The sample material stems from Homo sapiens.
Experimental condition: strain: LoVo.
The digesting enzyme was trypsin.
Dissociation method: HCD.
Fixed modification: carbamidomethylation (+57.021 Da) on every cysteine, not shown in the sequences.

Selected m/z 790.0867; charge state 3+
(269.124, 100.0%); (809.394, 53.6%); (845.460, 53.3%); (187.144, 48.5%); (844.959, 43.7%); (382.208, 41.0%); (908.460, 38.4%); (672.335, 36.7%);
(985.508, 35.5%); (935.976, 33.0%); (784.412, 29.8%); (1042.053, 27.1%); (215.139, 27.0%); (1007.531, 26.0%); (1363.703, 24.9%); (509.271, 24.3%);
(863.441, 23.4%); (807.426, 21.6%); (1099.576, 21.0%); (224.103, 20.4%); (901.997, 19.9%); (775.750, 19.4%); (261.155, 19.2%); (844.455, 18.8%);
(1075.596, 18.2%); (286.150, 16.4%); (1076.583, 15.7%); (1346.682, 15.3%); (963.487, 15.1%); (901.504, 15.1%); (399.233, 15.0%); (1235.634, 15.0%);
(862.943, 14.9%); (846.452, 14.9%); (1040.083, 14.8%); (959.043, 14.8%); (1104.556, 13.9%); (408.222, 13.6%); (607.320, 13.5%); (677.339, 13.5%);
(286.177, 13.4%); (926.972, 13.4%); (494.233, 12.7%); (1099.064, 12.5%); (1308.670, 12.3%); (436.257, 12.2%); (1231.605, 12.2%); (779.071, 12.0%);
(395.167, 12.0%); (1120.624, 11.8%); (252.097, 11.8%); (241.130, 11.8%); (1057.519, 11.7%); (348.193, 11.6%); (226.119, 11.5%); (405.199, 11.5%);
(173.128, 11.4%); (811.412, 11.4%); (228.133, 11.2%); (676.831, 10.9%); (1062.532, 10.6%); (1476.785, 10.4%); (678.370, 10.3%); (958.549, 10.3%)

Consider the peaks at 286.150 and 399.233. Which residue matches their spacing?
Here the gap is 113.083, a match for leucine or isoleucine (L/I) with its residue mass of 113.084.

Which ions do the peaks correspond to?
- 228.133: NL internal
- 261.155: y2
- 269.124: b2-17
- 286.150: b2
- 382.208: b3-17
- 395.167: EQH internal
- 399.233: b3
- 405.199: y6(2+)
- 408.222: y3
- 494.233: VEQH internal
- 509.271: y4
- 672.335: y5
- 784.412: precursor-17(3+)
- 807.426: y13(2+)
- 809.394: y6
- 862.943: y14-17(2+)
- 863.441: y14-17(2+)+i
- 908.460: y7
- 926.972: y15-18(2+)
- 935.976: y15(2+)
- 985.508: y16(2+)
- 1007.531: y8
- 1042.053: y17(2+)
- 1099.064: y18(2+)
- 1099.576: y18(2+)+i
- 1120.624: y9
- 1231.605: b10-17
- 1235.634: y10
- 1346.682: y11-17
- 1363.703: y11
- 1476.785: y12

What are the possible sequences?
(carb)-KNLVEQHIQDIVVHYTFNK - 0.99

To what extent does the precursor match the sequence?
m/z (calc) = 790.0851; error = +2.0 ppm.

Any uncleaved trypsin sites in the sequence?
1, C-terminal to K1.

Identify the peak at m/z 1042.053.
It is y17(2+) at m/z 1042.053: the last 17 residues (LVEQHIQDIVVHYTFNK), charge 2+.

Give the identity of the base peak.
The annotation at m/z 269.124 is b2-17, which stands for the first 2 residues (KN), charge 1+ after loss of ammonia.